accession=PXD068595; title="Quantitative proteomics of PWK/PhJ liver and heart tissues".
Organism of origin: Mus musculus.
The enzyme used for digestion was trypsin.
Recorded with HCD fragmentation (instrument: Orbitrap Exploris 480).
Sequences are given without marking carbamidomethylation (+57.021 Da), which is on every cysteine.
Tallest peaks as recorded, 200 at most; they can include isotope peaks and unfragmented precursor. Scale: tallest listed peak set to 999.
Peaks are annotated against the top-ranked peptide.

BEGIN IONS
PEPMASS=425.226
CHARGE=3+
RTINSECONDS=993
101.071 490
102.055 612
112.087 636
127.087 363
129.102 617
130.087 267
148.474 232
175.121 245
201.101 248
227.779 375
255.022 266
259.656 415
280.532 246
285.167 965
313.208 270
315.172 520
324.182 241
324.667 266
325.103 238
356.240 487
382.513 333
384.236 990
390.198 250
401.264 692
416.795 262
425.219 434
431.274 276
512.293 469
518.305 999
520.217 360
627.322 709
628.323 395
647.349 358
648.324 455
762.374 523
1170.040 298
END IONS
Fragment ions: y3 +QRK at 431.27 | y4 +S at 518.31 | y4++ at 259.66 | y5 +E at 647.35 | y6 +D at 762.37 | b2 +RQ at 285.17 | b3 +V at 384.24 | b4 +Q at 512.29 | b5 +D at 627.32 | y1-H2O at 129.10 | y1-NH3 at 130.09 | y5-H2O++ at 315.17 | a3 at 356.24 | immonium Q at 101.07 | immonium E at 102.06 | immonium R-NH3 at 112.09 | b5 M+1 at 628.32
Ranked matches:
* RQVQDESQRK 99%
Mods: none
Molecular formula: C50H88N20O19
Theoretical neutral mass: 1272.6535 Da
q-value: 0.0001
Species: Mus musculus
Observed mass: 1272.656 Da